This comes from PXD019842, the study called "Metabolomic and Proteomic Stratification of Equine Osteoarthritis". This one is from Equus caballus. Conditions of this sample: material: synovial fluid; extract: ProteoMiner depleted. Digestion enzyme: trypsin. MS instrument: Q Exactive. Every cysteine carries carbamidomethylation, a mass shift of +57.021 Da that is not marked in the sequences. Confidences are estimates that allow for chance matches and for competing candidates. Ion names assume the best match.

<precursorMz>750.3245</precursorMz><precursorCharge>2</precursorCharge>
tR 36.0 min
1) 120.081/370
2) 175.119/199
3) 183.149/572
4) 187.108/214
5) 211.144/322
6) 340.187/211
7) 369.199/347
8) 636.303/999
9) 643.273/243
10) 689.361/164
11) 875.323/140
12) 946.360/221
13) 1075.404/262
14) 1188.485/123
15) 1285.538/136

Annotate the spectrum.
m/z 175.119: y1 +R
m/z 369.199: y3 +GH
m/z 875.323: y7
m/z 946.360: y8 +A
m/z 1075.404: y9 +E
m/z 1285.538: y11 +PL
m/z 643.273: y11²⁺
m/z 187.108: a2
m/z 183.149: internal PL-CO
m/z 211.144: internal PL
m/z 340.187: internal PLE

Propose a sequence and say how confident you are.
DVPLEACCADGHR
Match probability: 0.99
Close rivals: none close

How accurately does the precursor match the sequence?
m/z calculated: 750.3219. Resulting error: +3.4 ppm.

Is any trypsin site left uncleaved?
No site was missed.